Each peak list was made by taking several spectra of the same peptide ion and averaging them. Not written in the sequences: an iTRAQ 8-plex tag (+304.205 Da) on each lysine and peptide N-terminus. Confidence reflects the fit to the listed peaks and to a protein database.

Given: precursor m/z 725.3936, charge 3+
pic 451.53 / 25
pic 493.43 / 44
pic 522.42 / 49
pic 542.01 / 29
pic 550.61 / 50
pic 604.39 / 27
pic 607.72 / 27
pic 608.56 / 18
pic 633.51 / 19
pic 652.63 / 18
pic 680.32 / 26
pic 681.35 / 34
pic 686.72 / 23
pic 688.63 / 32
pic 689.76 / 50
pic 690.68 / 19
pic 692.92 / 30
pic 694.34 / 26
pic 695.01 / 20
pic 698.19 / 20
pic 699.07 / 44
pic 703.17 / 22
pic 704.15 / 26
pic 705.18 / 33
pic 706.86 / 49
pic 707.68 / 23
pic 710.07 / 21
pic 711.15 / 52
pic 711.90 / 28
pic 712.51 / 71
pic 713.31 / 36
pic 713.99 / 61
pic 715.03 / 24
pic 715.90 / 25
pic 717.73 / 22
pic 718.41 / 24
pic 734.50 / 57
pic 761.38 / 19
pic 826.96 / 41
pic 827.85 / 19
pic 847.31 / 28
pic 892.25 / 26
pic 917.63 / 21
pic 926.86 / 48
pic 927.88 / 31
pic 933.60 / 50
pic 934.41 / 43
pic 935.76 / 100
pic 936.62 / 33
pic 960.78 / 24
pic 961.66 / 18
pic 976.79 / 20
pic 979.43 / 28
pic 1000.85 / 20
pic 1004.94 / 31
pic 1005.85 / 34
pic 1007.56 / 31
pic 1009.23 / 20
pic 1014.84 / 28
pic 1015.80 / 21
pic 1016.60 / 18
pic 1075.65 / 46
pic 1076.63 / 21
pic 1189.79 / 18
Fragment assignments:
* 451.53 = y1
* 493.43 = y6(2+)
* 522.42 = y2
* 550.61 = y7(2+)
* 604.39 = b3
* 607.72 = y8(2+)
* 652.63 = b9(2+)
* 734.50 = y4
* 826.96 = b12(2+)
* 892.25 = y13(2+)
* 960.78 = b6
* 961.66 = b6 13C
* 1075.65 = b7
* 1076.63 = b7 13C
* 1189.79 = b8
Proposed peptides:
#1 SLVDQLN[+0.9840]NNHPDAK - likely
#2 SLVDQLNN[+0.9840]NHPDAK - long shot
The doubt is over which residue is modified.
Protein's organism: Arabidopsis thaliana

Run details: Sample species: Arabidopsis thaliana. The fragmentation method was CID. Fragment tolerance: 0.5 m/z.